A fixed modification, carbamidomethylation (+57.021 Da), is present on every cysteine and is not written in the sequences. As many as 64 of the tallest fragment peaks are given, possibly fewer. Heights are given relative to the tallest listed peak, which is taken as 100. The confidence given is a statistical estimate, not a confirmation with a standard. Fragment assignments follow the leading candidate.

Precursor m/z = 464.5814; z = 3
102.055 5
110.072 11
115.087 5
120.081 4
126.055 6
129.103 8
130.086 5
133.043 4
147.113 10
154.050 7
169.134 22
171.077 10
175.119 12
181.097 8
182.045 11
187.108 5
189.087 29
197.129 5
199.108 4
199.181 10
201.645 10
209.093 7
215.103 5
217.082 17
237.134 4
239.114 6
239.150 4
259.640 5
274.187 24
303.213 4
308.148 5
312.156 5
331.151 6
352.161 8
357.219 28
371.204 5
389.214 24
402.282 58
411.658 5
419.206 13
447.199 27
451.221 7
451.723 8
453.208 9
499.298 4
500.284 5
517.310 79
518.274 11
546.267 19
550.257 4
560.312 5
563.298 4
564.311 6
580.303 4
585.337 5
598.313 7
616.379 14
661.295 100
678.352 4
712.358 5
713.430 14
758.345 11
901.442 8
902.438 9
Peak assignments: 147.113 is y1 | 303.213 is y2 | 402.282 is y3 | 201.645 is y3++ | 517.310 is y4 | 616.379 is y5 | 713.430 is y6 | 357.219 is y6++ | 389.214 is y10+++ | 129.103 is y1-H2O | 130.086 is y1-NH3 | 499.298 is y4-H2O | 500.284 is y4-NH3 | 209.093 is b2-H2O | 447.199 is b4-H2O | 546.267 is b5-H2O | 661.295 is b6-H2O | 331.151 is b6-H2O++ | 758.345 is b7-H2O | 102.055 is a1 | 199.108 is a2 | 169.134 is int(PV-CO) | 187.108 is int(VD-CO) | 197.129 is int(PV) | 215.103 is int(VD) | 237.134 is int(HV) | 239.114 is int(TH) | 312.156 is int(VDP) | 352.161 is int(HVD) | 371.204 is int(DVR) | 453.208 is int(THVD) | 110.072 is imm H
Best hit: EPTHVDPVDVRK 0.99
Modified residues: none
Chemical formula: C60H98N18O20
Precursor mass error: +1.4 ppm
Intensity explained: 67%
Precursor neutral mass: 1390.722 Da

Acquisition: Species in the dataset: Caenorhabditis elegans and Homo sapiens. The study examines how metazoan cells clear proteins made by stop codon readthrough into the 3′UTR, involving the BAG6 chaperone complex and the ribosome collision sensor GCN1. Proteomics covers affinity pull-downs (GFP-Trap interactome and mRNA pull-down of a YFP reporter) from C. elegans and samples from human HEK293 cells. Cleaved with trypsin. How were the spectra acquired? On Q Exactive HF, using HCD.